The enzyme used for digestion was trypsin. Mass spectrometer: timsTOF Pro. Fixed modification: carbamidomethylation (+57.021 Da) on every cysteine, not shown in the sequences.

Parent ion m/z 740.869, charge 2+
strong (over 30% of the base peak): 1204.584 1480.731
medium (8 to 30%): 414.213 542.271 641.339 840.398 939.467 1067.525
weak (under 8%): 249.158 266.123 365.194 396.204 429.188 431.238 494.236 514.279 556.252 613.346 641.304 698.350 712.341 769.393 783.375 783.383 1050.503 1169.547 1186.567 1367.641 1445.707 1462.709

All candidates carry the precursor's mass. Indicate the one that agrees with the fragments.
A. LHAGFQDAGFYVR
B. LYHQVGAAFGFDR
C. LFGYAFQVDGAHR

LYHQVGAAFGFDR, candidate B.

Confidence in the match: firm
Identified fragments:
y4	494.24
y5	641.30
y6	712.34
y7	783.38
y8	840.40
y9	939.47
y10	1067.53
y11	1204.58
y12	1367.64
b3	414.21
b4	542.27
b5	641.34
b7	769.39
y10-NH3	1050.50
y11-H2O	1186.57
b3-H2O	396.20
a2	249.16
a4	514.28
a5	613.35
precursor	1480.73
int(HQ)	266.12
int(HQV)	365.19
int(YHQ)	429.19